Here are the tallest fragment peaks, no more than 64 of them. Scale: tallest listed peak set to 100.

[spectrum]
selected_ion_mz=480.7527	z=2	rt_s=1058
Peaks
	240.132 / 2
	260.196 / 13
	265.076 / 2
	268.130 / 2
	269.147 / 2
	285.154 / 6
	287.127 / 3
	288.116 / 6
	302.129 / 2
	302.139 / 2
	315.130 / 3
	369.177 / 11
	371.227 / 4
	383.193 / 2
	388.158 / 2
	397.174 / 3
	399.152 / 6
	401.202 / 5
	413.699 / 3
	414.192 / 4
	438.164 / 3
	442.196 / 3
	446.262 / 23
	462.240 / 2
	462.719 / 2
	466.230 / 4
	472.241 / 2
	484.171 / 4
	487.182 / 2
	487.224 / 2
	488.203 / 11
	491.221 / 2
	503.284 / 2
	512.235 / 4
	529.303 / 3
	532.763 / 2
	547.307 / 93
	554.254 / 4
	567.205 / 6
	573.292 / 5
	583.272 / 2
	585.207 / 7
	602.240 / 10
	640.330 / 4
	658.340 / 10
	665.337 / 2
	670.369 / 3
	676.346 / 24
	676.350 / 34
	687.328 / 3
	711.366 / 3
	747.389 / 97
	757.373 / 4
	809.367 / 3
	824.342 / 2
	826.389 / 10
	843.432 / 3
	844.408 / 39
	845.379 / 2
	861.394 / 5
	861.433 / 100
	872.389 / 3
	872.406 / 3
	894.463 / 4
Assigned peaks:
y2 +LK 260.20
y4 +GE 446.26
y5 +T 547.31
y6 +E 676.35
y7 +A 747.39
y8 +N 861.43
b3 +VNA 285.15
b4 +E 414.19
y3-H2O 371.23
y5-H2O 529.30
y6-H2O 658.34
y8-H2O 843.43
y8-NH3 844.41
b3-NH3 268.13
b4-NH3 397.17
b6-H2O 554.25
parent-NH3(2+) 472.24
internal ETG 288.12
internal NAE 315.13
internal TGEL 401.20
Rank 1: VNAETGELK [firm, 99%]
PTMs: none | Theoretical neutral mass: 959.4924 Da | Error: -1.6 ppm | Explained intensity: 71% | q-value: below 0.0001 | Order not shown by the fragments: G6-E7, L8-K9

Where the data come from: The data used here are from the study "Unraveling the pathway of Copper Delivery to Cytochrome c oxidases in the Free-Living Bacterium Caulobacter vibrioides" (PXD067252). In terms of species, the sample is from Caulobacter vibrioides NA1000. Proteins were cut into peptides with trypsin. Data acquired on timsTOF Pro.